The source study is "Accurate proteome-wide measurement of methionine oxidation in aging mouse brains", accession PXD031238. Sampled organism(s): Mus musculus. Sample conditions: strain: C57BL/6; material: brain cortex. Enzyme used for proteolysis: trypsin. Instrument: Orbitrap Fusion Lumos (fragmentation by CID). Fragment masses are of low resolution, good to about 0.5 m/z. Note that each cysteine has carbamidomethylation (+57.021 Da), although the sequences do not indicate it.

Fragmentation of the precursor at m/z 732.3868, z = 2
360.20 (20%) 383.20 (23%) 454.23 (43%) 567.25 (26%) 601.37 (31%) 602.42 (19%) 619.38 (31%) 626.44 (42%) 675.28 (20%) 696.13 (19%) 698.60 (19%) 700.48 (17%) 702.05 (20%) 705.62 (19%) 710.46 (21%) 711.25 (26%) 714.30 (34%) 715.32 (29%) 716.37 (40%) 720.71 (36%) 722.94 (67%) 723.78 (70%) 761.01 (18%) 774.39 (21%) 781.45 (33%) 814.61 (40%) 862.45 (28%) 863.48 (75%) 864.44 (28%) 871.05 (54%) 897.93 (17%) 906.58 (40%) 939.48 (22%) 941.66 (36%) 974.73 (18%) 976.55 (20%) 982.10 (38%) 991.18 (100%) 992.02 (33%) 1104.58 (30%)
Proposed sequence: VLM[Oxidation]QLFNEINAR
Match confidence: very strong, 99%
Modifications: oxidation on M3 | Calculated mass: 1462.7602 Da | Intensity explained: 24% | Bond coverage: 5 of 11 | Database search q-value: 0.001 | Observed mass: 1462.759 Da | Order not fixed by the main ion series: V1-L2, M3-Q4, E8-R12
Fragment matches: y6 = 716.37; y7 = 863.48; y8 = 976.55; y10^2+ = 626.44; b5 = 601.37; b7 = 862.45; y3 or b3 = 360.20; y9 or b9 = 1104.58; y7 iso1 = 864.44